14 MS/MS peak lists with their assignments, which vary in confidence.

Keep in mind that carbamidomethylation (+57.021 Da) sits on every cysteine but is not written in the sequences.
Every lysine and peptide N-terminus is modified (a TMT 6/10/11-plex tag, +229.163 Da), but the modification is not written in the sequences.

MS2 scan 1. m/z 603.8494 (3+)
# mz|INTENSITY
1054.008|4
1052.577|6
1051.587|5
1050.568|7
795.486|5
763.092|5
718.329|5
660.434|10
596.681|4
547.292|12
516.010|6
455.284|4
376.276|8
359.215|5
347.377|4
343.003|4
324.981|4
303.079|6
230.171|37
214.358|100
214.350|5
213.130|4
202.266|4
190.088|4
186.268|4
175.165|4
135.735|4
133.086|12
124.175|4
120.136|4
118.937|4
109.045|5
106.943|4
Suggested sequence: none found
Neutral mass: 1808.526 Da

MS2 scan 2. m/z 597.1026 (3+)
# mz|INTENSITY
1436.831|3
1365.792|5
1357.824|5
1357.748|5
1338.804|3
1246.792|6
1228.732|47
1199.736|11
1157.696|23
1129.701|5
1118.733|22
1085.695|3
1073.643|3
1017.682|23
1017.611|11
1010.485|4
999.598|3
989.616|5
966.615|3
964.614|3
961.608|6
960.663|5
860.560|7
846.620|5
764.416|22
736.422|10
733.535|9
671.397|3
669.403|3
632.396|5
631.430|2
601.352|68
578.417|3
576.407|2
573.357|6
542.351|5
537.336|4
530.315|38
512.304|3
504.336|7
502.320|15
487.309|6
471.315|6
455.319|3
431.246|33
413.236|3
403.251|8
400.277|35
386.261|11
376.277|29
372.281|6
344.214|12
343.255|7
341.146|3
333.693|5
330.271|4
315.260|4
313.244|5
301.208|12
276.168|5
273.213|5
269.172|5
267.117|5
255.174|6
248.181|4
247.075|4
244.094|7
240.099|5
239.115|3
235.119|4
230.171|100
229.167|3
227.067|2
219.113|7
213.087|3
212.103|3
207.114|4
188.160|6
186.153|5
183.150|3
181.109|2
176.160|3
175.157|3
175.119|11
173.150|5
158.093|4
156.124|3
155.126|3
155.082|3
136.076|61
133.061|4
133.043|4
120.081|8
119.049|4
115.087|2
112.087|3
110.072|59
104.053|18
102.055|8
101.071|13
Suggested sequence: unknown
Neutral mass: 1788.286 Da

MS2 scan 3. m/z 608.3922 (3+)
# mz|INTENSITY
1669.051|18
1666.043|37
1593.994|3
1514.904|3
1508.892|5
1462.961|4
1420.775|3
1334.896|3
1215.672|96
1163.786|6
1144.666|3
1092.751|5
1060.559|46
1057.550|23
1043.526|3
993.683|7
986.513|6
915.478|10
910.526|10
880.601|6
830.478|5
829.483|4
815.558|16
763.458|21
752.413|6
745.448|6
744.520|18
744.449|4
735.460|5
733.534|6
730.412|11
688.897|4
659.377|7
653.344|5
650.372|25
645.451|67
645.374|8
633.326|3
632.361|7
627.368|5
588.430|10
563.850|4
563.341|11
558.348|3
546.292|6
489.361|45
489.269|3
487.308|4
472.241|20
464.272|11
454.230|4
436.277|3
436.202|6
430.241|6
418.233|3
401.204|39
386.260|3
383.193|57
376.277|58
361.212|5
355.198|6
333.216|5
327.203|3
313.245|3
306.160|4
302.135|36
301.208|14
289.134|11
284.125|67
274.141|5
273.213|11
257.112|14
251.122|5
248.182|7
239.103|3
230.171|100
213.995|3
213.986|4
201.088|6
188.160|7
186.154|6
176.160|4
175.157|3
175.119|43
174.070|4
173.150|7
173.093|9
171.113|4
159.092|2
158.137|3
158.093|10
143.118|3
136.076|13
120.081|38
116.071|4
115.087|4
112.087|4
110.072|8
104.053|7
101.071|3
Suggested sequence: MGAGIAVLFKK as its M+1 isotope
ID confidence: fairly confident, 90%
Other contenders: none found
Formula: C77[13C]12H151N16[15N]3O18S; Bond coverage: 10 of 10; Neutral mass: 1822.155 Da (M+1 peak); Residues whose order the peaks leave open: none
Explained peaks:
- 104.053: immonium M
- 120.081: immonium F
- 230.171: tag ion
- 333.216: a(1)+
- 361.212: b(1)+
- 376.277: y(1)+
- 418.233: b(2)+
- 489.269: b(3)+
- 546.292: b(4)+
- 659.377: b(5)+
- 730.412: b(6)+
- 733.534: y(2)+
- 829.483: b(7)+
- 880.601: y(3)+
- 993.683: y(4)+
- 1092.751: y(5)+
- 1163.786: y(6)+

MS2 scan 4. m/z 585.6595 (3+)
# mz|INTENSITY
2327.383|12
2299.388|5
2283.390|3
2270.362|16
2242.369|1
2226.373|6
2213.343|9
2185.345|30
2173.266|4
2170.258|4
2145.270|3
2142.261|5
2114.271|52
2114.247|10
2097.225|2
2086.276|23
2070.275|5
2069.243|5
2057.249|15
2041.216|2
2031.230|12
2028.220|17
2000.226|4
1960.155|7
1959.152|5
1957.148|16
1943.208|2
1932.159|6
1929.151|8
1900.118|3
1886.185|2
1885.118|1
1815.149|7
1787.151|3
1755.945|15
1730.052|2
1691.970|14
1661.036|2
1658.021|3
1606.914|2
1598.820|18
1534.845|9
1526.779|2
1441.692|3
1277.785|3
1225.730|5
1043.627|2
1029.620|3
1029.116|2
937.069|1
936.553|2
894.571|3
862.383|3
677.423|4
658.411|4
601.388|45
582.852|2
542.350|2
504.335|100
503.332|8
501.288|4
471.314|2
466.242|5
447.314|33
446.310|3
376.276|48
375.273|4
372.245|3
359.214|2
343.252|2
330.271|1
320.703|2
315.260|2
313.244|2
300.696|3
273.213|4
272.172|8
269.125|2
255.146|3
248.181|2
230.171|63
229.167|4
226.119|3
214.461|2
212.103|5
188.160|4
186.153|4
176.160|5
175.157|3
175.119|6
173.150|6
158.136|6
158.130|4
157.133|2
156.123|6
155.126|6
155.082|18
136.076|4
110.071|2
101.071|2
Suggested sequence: no reliable match
Neutral mass: 1753.957 Da

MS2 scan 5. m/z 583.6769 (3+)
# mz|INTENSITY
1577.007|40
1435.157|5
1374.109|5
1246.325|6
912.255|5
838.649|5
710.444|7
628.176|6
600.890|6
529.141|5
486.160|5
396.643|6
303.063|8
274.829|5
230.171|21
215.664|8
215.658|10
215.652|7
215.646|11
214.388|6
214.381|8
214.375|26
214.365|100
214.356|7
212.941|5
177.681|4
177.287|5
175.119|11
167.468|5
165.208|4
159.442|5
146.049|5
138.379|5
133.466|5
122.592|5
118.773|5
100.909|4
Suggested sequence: unassigned
Neutral mass: 1748.009 Da

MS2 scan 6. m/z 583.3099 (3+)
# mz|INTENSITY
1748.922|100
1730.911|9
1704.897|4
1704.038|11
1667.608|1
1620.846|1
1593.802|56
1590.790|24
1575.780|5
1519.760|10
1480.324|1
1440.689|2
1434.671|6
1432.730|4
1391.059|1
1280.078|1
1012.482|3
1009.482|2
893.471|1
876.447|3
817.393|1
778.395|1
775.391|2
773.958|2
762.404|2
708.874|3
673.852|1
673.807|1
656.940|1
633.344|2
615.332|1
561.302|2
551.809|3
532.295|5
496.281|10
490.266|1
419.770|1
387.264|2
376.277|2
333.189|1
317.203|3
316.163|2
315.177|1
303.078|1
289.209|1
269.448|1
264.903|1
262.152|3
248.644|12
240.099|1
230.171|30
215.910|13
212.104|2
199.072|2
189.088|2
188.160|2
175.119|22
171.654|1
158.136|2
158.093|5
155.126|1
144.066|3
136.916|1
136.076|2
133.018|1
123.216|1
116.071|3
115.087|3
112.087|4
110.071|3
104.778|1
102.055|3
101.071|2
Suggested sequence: unidentified
Neutral mass: 1746.908 Da

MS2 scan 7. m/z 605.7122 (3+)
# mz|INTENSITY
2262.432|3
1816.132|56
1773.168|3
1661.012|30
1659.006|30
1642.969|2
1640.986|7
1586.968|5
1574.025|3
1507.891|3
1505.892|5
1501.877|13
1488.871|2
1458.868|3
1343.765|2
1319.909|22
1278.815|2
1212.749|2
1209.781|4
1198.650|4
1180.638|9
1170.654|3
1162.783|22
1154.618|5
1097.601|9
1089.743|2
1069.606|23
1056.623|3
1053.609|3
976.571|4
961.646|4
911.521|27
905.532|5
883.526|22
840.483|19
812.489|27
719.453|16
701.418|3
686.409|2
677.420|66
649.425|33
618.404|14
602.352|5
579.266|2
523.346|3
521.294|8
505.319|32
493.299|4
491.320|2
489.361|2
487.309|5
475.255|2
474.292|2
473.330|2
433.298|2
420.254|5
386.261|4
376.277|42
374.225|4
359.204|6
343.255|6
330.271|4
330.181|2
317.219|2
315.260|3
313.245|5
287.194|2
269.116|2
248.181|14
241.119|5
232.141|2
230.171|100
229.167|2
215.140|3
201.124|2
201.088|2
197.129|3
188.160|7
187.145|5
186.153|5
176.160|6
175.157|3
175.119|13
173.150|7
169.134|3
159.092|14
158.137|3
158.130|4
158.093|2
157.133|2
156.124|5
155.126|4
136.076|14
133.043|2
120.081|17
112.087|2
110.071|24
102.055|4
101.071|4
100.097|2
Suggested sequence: not identified
Neutral mass: 1814.115 Da

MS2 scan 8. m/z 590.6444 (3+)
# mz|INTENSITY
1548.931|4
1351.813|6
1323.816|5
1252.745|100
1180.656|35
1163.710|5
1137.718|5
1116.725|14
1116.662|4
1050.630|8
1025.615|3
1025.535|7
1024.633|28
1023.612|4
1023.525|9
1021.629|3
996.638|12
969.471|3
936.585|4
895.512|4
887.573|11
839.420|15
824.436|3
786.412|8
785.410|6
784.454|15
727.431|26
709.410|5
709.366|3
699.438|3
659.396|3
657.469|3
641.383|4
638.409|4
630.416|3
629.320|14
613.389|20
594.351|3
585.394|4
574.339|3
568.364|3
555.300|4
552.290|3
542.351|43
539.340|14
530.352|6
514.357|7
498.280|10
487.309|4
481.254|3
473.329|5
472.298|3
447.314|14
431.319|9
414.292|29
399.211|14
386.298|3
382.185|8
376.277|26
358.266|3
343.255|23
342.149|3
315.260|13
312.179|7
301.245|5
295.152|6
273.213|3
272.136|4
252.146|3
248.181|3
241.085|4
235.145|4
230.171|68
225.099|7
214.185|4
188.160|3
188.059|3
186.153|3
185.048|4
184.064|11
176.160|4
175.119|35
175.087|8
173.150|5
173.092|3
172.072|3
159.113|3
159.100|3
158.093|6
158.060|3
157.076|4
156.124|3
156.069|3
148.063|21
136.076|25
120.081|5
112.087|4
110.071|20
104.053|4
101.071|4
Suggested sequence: no reliable match
Neutral mass: 1768.911 Da

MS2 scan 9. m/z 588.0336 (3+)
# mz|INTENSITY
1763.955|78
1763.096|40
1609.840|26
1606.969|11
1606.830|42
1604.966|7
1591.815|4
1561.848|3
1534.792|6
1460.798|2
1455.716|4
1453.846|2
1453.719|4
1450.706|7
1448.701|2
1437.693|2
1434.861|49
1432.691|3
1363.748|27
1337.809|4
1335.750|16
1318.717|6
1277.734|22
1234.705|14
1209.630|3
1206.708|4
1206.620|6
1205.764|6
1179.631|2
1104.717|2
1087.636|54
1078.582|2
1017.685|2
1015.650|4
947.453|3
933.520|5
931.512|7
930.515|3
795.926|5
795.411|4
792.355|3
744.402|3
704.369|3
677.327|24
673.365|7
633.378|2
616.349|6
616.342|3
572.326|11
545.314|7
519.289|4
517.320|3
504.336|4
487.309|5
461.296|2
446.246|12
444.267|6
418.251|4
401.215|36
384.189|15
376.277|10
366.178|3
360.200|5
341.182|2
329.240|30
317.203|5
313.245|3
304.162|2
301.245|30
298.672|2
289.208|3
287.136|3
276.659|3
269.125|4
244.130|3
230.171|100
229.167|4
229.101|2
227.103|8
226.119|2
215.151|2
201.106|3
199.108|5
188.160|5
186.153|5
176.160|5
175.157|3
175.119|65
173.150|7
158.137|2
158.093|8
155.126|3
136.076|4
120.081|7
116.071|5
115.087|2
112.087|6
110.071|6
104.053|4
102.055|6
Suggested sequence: VPMTSGVKQK
ID confidence: fairly confident, 90%
Other contenders: none found
Formula: C70[13C]12H143N16[15N]3O20S; Bond coverage: 6 of 9; Neutral mass: 1761.079 Da; Residues whose order the peaks leave open: P2-M3, G6-K8
Explained peaks:
- 104.053: immonium M
- 230.171: tag ion
- 301.245: a(1)+
- 329.240: b(1)+
- 376.277: y(1)+
- 487.309: y(2)-NH3+
- 504.336: y(2)+
- 1017.685: y(5)+
- 1104.717: y(6)+
- 1205.764: y(7)+

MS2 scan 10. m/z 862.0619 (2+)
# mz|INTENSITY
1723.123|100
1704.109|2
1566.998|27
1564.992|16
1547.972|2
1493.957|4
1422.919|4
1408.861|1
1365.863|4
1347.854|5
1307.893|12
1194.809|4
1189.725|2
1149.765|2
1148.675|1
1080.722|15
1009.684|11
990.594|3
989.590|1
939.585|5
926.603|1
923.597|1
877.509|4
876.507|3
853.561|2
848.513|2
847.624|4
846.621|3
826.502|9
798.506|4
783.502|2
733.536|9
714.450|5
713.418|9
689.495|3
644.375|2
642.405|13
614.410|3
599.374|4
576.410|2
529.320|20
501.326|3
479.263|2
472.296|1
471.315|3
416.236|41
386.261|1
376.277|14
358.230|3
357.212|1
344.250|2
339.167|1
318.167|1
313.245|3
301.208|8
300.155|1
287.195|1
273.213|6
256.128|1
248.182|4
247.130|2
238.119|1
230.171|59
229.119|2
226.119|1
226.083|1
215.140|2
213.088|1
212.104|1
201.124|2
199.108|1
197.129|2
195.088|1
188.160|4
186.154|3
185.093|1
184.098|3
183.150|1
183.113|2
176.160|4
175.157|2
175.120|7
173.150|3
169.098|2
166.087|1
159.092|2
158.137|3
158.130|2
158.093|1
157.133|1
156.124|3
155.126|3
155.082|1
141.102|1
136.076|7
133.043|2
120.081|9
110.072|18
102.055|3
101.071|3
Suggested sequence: ADLIAYLKK as its M+1 isotope
ID confidence: fairly confident, 90%
Other contenders: none found
Formula: C73[13C]12H143N14[15N]3O19; Bond coverage: 8 of 8; Neutral mass: 1722.109 Da (M+1 peak); Residues whose order the peaks leave open: none
Explained peaks:
- 136.076: immonium Y
- 230.171: tag ion
- 273.213: a(1)+
- 301.208: b(1)+
- 376.277: y(1)+
- 416.236: b(2)+
- 501.326: a(3)+
- 529.320: b(3)+
- 614.410: a(4)+
- 642.405: b(4)+
- 733.536: y(2)+
- 846.621: y(3)+
- 847.624: y(3)+ 13C
- 848.513: a(6)+
- 876.507: b(6)+
- 877.509: b(6)+ 13C
- 989.590: b(7)+
- 990.594: b(7)+ 13C
- 1009.684: y(4)+
- 1080.722: y(5)+

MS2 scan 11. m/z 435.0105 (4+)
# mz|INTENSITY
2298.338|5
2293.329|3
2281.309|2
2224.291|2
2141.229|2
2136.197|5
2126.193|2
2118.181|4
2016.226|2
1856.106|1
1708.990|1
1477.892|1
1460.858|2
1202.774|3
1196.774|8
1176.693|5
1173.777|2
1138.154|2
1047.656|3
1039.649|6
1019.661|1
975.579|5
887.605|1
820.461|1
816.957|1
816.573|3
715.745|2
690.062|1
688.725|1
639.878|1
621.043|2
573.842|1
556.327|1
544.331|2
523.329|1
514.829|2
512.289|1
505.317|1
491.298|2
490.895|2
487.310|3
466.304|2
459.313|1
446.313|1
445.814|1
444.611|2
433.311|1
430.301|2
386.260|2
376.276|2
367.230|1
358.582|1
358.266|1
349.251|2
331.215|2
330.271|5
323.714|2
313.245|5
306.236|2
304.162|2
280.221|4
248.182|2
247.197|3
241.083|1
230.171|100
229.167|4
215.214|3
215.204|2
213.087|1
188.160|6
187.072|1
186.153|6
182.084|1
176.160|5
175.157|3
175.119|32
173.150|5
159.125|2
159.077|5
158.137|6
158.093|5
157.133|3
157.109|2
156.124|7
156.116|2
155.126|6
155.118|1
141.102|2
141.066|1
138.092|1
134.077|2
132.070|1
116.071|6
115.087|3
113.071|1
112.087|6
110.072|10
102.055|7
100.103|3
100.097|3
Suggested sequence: none found
Neutral mass: 1736.013 Da

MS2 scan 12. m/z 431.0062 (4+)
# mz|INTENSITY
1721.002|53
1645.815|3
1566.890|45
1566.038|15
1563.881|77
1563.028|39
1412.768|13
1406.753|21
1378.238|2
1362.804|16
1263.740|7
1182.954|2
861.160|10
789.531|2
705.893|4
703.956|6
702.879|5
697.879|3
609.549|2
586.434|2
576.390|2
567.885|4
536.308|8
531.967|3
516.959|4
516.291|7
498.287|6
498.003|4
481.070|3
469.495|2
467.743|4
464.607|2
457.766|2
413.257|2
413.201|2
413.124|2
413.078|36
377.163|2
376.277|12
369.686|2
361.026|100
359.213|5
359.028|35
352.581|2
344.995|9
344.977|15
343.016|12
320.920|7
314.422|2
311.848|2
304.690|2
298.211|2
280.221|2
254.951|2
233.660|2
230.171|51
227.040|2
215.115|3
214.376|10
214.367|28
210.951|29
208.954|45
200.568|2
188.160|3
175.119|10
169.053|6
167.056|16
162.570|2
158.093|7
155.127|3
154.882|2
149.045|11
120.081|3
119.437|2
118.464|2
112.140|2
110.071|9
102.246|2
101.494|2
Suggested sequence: not identified
Neutral mass: 1719.996 Da

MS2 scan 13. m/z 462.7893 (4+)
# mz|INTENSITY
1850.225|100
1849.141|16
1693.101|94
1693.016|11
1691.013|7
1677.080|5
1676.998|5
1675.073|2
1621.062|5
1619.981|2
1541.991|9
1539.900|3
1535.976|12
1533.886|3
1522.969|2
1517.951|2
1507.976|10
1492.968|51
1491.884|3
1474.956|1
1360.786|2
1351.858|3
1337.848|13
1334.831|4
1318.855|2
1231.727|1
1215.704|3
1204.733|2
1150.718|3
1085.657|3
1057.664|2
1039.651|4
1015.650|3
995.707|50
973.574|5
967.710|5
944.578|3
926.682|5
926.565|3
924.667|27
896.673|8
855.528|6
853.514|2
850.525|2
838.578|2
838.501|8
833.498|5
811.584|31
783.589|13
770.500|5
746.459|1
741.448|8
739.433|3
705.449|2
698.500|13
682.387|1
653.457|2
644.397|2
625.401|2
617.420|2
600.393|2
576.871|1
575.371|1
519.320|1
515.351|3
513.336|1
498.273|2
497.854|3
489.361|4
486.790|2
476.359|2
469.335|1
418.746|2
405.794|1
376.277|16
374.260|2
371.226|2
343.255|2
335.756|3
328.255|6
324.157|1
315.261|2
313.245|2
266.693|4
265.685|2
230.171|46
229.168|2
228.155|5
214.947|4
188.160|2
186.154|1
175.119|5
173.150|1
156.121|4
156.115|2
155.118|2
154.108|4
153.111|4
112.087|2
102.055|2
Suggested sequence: MKDRLEQLK
ID confidence: fairly confident, 85%
Other contenders: none found
Formula: C73[13C]12H149N18[15N]3O21S; Bond coverage: 5 of 8; Neutral mass: 1847.128 Da; Residues whose order the peaks leave open: M1-D3, R4-L5
Explained peaks:
- 102.055: immonium E
- 112.087: immonium R-NH3
- 230.171: tag ion
- 376.277: y(1)+
- 486.790: b(4)-NH3++
- 489.361: y(2)+
- 600.393: y(3)-NH3+
- 617.420: y(3)+
- 746.459: y(4)+
- 833.498: b(3)+
- 1015.650: y(6)+
- 1085.657: b(5)-NH3+
- 1231.727: b(6)+

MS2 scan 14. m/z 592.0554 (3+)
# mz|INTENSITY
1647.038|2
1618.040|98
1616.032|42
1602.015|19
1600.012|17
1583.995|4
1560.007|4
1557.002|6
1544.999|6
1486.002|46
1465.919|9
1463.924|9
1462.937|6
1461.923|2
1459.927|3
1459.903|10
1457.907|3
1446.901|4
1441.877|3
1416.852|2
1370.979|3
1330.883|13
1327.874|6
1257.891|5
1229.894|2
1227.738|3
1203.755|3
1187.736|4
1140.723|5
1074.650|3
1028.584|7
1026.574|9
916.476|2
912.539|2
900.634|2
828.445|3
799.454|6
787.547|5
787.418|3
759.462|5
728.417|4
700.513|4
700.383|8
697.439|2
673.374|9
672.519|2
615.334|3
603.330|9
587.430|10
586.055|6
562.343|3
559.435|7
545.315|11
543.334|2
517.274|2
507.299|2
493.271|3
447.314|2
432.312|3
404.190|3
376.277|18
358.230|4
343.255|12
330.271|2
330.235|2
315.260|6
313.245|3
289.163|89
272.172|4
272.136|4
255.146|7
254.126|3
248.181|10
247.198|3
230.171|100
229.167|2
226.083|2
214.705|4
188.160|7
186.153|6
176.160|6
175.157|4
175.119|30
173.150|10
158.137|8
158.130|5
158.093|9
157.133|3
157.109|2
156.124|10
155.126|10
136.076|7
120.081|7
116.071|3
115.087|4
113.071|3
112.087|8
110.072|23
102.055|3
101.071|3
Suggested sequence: KLSKNEVLR
ID confidence: tentative, 40%
Other contenders: none found
Neutral mass: 1773.144 Da
Explained peaks:
- 102.055: immonium E
- 112.087: immonium R-NH3
- 157.109: y(1)-H2O+
- 158.093: y(1)-NH3+
- 175.119: y(1)+
- 230.171: tag ion
- 559.435: a(1)+
- 586.055: p-H2O+++
- 587.430: b(1)+
- 672.519: a(2)+
- 700.513: b(2)+
- 787.547: b(3)+
- 1074.650: y(7)+
- 1187.736: y(8)+

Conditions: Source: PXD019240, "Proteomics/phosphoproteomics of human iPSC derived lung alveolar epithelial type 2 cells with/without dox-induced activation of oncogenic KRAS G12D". The analysed material came from Homo sapiens. Digestion: trypsin. Recorded on Q Exactive HF-X. Fragment peaks have been charge-reduced to 1+ wherever their charge could be determined.